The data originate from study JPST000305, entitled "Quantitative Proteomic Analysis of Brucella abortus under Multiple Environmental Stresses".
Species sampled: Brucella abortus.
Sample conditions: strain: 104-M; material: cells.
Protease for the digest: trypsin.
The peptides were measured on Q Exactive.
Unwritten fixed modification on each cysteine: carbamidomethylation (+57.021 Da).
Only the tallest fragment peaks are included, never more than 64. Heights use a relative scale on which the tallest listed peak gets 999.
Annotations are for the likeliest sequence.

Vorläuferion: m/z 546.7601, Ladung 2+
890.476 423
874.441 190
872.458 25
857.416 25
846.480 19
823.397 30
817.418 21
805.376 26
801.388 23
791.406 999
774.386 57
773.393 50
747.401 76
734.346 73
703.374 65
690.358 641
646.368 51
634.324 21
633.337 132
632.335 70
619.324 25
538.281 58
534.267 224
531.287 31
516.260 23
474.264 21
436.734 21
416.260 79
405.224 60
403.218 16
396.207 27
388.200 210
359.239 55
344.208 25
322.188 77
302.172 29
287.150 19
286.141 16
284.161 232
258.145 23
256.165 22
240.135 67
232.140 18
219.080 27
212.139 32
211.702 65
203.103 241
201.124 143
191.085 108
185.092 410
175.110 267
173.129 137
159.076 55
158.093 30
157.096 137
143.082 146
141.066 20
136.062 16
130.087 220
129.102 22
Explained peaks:
874.441  y9
191.085  a2
416.260  y4
632.335  y6
703.374  y7
531.287  y5
158.093  y1-NH3
219.080  b2
857.416  y9-NH3
817.418  y8
232.140  y2
Top candidate: SMGNATDALGR, high
Calculated monoisotopic mass: 1091.5030 Da
Precursor error: +2.5 ppm
Bonds covered: 7 of 10
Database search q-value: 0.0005
Order not fixed by the main ion series: S1-M2, A8-L9, G10-R11
Likely interfering peptide: RIAYDDAIR, 2+, precursor 546.80. Ions: y3 359.239, y4 474.264, b5 619.324, b6 734.346, y7 823.397